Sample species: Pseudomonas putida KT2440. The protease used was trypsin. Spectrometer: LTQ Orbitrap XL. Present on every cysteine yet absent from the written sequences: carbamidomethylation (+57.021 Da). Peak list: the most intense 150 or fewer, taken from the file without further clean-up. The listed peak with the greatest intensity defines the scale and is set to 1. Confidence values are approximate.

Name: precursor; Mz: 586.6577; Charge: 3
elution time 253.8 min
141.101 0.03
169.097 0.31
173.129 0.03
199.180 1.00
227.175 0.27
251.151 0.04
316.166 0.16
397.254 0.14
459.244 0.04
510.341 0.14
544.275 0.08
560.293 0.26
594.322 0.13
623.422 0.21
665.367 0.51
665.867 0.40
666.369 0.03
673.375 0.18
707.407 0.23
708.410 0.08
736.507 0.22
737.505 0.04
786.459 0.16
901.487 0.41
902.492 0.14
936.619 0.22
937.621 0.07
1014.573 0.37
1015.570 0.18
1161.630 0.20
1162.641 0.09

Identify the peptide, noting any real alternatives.
#1 LLSDPAFLDILTHFR: confident

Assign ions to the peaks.
mz,ion
199.180,a2
665.367,y11^2
901.487,y7
665.867,y11^2 iso1
1014.573,y8
169.097,int(PA)
227.175,b2
560.293,y4
1161.630,y9
1015.570,y8 iso1
673.375,y5
786.459,y6
316.166,int(PAF)
902.492,y7 iso1
1162.641,y9 iso1
544.275,int(PAFLD)
459.244,y3
666.369,y11^2 iso2
141.101,int(PA-28)
Further peaks fit a co-eluting peptide: IPGVTPAAISLLLIHLK, charge 3, m/z 586.04; its peaks: y3 397.254, y4 510.341, y5 623.422, b8 707.407, y6 736.507, y8 936.619